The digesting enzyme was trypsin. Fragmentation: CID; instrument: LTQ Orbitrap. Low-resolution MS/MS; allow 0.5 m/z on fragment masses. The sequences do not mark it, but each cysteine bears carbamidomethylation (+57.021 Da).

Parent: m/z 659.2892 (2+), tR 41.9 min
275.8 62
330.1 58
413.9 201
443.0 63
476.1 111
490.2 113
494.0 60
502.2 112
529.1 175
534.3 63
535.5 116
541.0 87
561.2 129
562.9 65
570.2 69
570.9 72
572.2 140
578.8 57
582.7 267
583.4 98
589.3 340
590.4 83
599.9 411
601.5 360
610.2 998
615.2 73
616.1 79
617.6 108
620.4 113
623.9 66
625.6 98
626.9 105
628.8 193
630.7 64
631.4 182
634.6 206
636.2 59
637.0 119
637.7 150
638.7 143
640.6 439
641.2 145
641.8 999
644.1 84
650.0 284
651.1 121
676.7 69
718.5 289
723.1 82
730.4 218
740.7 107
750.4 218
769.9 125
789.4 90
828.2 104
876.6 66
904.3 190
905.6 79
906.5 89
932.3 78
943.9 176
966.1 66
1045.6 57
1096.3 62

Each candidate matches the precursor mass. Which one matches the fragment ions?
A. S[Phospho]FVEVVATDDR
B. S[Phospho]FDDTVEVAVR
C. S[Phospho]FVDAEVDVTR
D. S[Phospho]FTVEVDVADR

C, which is S[Phospho]FVDAEVDVTR.

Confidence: 0.99
Interpreted peaks: 413.9 b3, 490.2 y4, 502.2 b5-98 or y9^2, 529.1 b4, 572.2 y5-17 or a5, 589.3 y5, 590.4 y5+i, 599.9 b5, 610.2 parent-98^2, 650.0 parent-18^2, 718.5 y6, 730.4 b7-98, 789.4 y7, 828.2 b7, 904.3 y8, 1045.6 b10-98